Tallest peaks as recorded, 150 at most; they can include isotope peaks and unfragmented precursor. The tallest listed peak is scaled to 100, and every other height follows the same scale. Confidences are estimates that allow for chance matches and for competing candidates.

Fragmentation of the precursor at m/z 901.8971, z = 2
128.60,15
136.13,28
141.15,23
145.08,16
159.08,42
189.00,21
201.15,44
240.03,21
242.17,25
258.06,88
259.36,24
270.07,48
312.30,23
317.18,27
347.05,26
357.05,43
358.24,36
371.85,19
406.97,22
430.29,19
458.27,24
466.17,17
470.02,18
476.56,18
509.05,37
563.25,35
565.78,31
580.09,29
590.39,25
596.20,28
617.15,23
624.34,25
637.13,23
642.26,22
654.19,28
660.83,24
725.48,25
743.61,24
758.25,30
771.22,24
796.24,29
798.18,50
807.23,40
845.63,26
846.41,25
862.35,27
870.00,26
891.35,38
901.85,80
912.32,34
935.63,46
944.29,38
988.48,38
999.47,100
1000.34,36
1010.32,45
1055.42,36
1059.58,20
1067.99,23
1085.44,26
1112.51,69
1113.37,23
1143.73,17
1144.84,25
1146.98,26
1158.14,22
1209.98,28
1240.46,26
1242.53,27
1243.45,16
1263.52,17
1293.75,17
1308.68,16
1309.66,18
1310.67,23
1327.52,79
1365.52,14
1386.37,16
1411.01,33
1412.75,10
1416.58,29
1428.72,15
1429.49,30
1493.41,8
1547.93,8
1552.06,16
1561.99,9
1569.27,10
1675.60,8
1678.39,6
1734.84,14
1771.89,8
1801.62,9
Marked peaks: y5 = 654.19 | y7 +GS = 798.18 | y8 +N = 912.32 | y9 +S = 999.47 | y10 +I = 1112.51 | y11 +Q = 1240.46 | y12 +S = 1327.52 | y13 +T = 1428.72 | b2 +ST = 189.00 | b6 = 563.25 | b9 +QIS = 891.35 | b3-H2O = 258.06 | b4-H2O = 357.05 | b5-H2O = 458.27 | b14-NH3 = 1416.58 | a4 = 347.05 | immonium Y = 136.13 | y9+i = 1000.34 | y10+i = 1113.37
What it could be:
- STSVTSQISNGSHM[Oxidation]SYT [confident, 99%]
Chemical formula: C72H115N21O31S; Explained intensity: 30%; Cleavages seen: 9 of 16; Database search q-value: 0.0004; From protein: Serine/threonine-protein kinase TAO1 (Taok1, Q5F2E8); Residues: 985-1001; Taxon: Mus musculus; Neutral mass: 1801.780 Da; Residues whose order the peaks leave open: S1-T2, S3-V4, G11-S12, H13-T17

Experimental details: Biological source: Mus musculus. The protease here was trypsin. Fragment spectra were generated by HCD and measured on Orbitrap Fusion. Fragment tolerance: 0.5 m/z.